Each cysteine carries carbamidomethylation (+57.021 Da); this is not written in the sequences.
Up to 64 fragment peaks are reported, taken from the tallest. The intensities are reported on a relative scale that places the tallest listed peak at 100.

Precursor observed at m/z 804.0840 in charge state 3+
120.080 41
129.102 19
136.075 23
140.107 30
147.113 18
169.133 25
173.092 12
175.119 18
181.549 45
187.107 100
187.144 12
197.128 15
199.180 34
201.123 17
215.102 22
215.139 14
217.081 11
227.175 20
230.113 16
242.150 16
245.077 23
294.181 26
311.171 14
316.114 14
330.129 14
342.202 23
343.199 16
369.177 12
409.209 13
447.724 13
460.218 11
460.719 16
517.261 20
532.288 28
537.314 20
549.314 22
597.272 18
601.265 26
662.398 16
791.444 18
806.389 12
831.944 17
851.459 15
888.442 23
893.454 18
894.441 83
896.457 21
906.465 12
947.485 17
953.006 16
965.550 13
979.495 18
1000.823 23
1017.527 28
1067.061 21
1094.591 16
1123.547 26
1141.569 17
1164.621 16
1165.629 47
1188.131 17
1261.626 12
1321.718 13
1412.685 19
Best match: LLDFGSLSNLQVTQPTVGMN(+0.98)FK
Confidence in the match: 0.90
Alternatives: n/a
PTMs: deamidation on N20 | Share of listed intensity explained: 27% | Bonds covered: 9 of 21 | From protein: Small ribosomal subunit protein eS17 (RPS17, P08708) | Protein positions: 108-129 | Protein's organism: Homo sapiens | Observed mass: 2409.230 Da
Interpreted peaks:
y1: 147.113
y2: 294.181
y3: 409.209
y5: 597.272
y8: 894.441
y8^2: 447.724
y10: 1123.547
b2: 227.175
b3: 342.202
b9: 947.485
y1-H2O: 129.102
a2: 199.180
internal-PTVGMN(+0.98): 601.265
imm(F): 120.080

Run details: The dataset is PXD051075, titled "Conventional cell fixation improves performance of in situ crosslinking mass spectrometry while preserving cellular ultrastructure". Organisms in this study: Escherichia coli and Homo sapiens. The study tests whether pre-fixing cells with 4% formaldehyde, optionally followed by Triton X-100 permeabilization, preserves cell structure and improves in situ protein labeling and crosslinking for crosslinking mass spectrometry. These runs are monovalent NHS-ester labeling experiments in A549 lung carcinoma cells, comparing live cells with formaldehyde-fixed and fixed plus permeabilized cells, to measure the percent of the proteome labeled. The sample: strain: A549; material: cells; treatment: 4% formaldehyde fixation; dose: 1 mM labeling reagent; time: 30 min labeling; medium: Ham's F-12K with 10% FBS. Proteins were proteolysed with trypsin. Which instrument and fragmentation? Orbitrap Eclipse and HCD.